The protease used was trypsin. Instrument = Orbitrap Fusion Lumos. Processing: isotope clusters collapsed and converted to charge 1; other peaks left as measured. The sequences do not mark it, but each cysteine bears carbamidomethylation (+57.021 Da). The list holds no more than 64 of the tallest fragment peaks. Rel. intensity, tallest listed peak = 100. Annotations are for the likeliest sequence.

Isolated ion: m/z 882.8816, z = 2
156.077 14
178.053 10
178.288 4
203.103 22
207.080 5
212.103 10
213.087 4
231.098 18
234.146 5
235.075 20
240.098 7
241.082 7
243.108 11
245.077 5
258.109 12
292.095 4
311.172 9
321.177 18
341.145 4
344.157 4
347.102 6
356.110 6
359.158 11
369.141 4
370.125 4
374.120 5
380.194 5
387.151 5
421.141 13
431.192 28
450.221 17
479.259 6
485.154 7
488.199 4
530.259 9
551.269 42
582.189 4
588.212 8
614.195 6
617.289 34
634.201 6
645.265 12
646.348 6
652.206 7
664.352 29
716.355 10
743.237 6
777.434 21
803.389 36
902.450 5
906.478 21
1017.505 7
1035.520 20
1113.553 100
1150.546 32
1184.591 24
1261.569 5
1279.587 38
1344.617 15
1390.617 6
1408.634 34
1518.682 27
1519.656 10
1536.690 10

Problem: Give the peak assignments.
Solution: 156.077 (y1 +H); 243.108 (y2 +S); 344.157 (y3 +T); 431.192 (y4 +S); 530.259 (y5 +V); 617.289 (y6 +S); 716.355 (y7 +V); 803.389 (y8 +S); 902.450 (y9 +V); 1113.553 (y11 +PN); 1184.591 (y12 +A); 1344.617 (y13 +C); 235.075 (b2 +M[+15.9949]S); 292.095 (b3 +G); 421.141 (b4 +E); 652.206 (b6 +CA); 588.212 (b6-CH4SO); 634.201 (b6-H2O); 207.080 (a2); 311.172 (int PNV); 347.102 (int GEC)

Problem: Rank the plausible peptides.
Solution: M[+15.9949]SGECAPNVSVSVSTSH
Confidence in the match: confident